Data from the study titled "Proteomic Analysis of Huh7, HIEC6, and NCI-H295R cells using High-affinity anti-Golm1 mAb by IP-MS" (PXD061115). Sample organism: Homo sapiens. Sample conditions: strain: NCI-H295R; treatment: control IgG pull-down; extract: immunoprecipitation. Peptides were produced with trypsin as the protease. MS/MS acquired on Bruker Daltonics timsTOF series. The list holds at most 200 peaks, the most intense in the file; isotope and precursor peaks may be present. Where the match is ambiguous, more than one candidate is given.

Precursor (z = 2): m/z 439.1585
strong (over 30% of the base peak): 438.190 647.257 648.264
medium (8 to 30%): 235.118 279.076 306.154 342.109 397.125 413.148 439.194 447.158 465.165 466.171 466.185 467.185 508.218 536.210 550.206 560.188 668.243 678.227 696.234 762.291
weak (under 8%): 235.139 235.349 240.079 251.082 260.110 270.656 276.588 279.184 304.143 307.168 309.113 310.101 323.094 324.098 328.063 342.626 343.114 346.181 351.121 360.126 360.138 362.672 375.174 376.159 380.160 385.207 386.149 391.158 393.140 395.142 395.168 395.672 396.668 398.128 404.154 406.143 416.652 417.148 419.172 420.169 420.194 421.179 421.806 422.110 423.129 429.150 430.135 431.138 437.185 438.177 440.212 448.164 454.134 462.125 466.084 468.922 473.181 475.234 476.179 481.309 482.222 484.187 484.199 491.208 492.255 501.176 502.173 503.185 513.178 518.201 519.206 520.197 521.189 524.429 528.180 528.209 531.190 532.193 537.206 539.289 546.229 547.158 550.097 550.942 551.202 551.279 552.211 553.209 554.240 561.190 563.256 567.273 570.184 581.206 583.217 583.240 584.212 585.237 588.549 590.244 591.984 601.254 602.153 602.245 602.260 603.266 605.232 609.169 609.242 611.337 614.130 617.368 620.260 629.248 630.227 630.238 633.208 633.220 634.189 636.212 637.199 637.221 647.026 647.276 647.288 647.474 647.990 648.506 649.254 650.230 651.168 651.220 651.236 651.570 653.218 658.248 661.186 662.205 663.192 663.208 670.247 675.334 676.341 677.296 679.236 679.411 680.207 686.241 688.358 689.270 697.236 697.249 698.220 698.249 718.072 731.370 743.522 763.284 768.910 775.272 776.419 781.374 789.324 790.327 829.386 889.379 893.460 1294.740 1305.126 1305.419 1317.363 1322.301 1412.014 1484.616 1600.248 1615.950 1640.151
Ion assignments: [(342.109, "y2 +C[+57.0215]Y"), (413.148, "y3 +A"), (550.206, "y4 +H"), (647.257, "y5 +P"), (762.291, "y6 +D"), (465.165, "b4"), (536.210, "b5 +A"), (696.234, "b6 +C[+57.0215]"), (324.098, "y2-H2O"), (532.193, "y4-H2O"), (310.101, "b3-H2O"), (447.158, "b4-H2O"), (518.201, "b5-H2O"), (678.227, "b6-H2O"), (668.243, "a6"), (306.154, "int(PHA)"), (421.179, "int(DPHA)"), (466.185, "int(PHAC[+57.0215])"), (343.114, "y2+i"), (448.164, "b4-H2O+i"), (467.185, "int(PHAC[+57.0215])+i"), (679.236, "b6-H2O+i"), (697.236, "b6+i")]
Peptide call: DDPHAC[+57.0215]Y
How sure: confident, 99%
Modifications: carbamidomethylation on C6; Error: -5.4 ppm